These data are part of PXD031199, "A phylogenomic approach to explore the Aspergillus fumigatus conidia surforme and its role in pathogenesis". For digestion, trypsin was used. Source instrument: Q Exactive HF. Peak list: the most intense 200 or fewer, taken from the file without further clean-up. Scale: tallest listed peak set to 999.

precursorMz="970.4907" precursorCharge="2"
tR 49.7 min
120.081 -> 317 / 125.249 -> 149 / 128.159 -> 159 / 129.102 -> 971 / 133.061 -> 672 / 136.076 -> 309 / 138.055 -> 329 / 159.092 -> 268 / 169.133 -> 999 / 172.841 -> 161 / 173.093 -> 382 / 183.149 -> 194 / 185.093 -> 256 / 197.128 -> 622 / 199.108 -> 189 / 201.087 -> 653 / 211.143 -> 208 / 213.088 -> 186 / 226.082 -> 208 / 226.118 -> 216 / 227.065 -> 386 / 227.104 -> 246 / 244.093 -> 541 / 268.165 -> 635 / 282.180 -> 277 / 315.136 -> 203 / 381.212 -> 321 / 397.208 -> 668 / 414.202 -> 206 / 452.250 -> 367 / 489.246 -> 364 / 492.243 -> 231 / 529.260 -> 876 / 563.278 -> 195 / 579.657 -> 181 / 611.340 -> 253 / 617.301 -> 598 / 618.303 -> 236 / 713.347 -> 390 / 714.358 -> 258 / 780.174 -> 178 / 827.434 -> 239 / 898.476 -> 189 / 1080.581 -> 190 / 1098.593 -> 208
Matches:
1. SSKWQPLATVEPSPVAEN 0.90
Molecular formula: C86H134N22O29; Monoisotopic mass: 1938.9687 Da; Bonds covered: 8 of 17; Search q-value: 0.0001; Precursor neutral mass: 1938.967 Da; Cleavage: one end was not made by the enzyme
Ion assignments:
y1	133.061
immonium W	159.092
y2-H2O	244.093
int. PVA	268.165
int. PLA	282.180
int. PSPV	381.212
int. PVAE	397.208
y4-H2O	414.202
int. PSPVA	452.250
b4	489.246
y5	529.260
int. PLATVE	611.340
b5	617.301
b5 iso1	618.303
y7	713.347
b7	827.434
b8	898.476
b10-H2O	1080.581
b10	1098.593